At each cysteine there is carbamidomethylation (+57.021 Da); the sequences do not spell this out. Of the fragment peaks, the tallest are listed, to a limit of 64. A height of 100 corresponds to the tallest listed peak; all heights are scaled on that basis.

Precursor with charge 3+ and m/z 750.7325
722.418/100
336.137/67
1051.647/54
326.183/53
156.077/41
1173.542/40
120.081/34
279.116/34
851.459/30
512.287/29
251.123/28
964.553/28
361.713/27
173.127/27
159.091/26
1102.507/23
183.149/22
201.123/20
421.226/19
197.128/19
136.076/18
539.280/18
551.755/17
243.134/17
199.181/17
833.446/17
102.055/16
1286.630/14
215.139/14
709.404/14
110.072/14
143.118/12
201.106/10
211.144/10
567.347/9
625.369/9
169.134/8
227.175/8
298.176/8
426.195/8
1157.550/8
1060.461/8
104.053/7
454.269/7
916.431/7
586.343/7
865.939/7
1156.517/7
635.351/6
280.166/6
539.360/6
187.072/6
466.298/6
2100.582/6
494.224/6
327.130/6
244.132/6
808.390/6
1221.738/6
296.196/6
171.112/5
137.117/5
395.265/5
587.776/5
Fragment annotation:
y(1): 156.077
y(3): 326.183
y(5): 512.287
y(6): 625.369
y(7): 722.418
y(7)++: 361.713
y(8): 851.459
y(9): 964.553
b(2): 211.144
b(5): 539.280
b(8): 916.431
b(10): 1102.507
b(11): 1173.542
b(12): 1286.630
y(8)-H2O: 833.446
b(11)-NH3: 1156.517
a(2): 183.149
a(3): 298.176
internal-GI-CO: 143.118
internal-GI: 171.112
internal-VT-CO: 173.127
internal-EG: 187.072
internal-LI-CO: 199.181
internal-VT: 201.123
internal-IE-CO: 215.139
internal-LI: 227.175
internal-IE: 243.134
internal-PDN: 327.130
internal-PDNV: 426.195
internal-PLSVG: 454.269
internal-PLSVGI: 567.347
imm E: 102.055
imm H: 110.072
imm F: 120.081
Possible sequences:
* LPDNVTFEEGALIEPLSVGIH - 99%
PTMs: none
Elemental formula: C102H160N24O33
Monoisotopic mass: 2249.1580 Da
Precursor mass error: +7.9 ppm
Bonds covered: 12 of 20
Organism: Homo sapiens
Measured neutral mass: 2249.176 Da
Order taken from the database: L1-P2, D3-V5, T6-E8, E9-G10, S17-V18, G19-I20

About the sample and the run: The sample under study is from Homo sapiens. Note that fragmentation was by HCD.